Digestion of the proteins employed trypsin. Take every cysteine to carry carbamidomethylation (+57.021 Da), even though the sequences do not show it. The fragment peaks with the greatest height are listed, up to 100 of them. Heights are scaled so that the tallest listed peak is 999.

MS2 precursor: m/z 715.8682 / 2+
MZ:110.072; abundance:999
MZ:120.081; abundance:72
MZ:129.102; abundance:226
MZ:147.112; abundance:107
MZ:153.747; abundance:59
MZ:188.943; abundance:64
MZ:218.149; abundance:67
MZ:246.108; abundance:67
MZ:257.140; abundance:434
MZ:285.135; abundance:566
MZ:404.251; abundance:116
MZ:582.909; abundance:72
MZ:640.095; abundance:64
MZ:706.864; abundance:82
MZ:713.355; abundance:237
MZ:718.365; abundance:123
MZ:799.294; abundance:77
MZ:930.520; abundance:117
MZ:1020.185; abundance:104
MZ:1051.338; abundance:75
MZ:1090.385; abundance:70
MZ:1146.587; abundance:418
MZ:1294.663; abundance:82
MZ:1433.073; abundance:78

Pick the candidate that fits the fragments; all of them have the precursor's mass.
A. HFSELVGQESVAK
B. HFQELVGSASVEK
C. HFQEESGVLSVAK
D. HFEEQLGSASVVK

HFSELVGQESVAK, option A. Matched b and y ion counts: 8 for A, 3 for B, 5 for C and 3 for D.

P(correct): 0.99
Peak annotations:
- 110.07: imm(H)
- 285.14: b2
- 257.14: a2
- 1146.59: y11
- 713.36: b6
- 129.10: y1-H2O
- 718.37: y7
- 930.52: y9
- 404.25: y4
- 147.11: y1
- 706.86: precursor-H2O²⁺
- 120.08: imm(F)
- 218.15: y2